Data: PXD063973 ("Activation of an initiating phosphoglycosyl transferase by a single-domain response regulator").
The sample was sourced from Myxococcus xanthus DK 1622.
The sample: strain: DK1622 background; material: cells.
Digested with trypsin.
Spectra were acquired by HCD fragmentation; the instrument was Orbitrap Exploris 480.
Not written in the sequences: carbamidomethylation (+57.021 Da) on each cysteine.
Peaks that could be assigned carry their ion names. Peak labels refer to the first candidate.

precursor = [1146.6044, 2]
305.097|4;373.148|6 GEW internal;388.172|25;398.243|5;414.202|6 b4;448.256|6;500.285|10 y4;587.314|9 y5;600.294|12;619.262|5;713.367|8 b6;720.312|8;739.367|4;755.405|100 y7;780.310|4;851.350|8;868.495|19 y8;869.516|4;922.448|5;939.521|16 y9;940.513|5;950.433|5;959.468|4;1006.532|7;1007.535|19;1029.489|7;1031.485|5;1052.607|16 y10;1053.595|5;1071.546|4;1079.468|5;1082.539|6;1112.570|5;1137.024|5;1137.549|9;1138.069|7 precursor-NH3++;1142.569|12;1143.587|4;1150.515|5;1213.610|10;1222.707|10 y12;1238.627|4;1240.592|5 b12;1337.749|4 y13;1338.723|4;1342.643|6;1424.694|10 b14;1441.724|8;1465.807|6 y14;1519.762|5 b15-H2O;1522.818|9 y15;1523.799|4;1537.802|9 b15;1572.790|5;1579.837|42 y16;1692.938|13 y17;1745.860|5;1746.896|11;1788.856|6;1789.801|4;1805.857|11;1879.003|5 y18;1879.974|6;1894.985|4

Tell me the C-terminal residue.
Arginine [R].

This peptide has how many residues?
It contains 22 residues.

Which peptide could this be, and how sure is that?
VQGEWIGGQDGLLALPASPEVR, firm, 99%

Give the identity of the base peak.
Assignment for m/z 755.405: y7, i.e. the last 7 residues (PASPEVR), charge 1+.

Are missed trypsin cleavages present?
It has none.

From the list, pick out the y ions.
y4, y5, y7, y8, y9, y10, y12, y13, y14, y15, y16, y17 and y18.

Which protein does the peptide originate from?
Maltokinase (MXAN_3683, Q1D653), residues 102 to 123.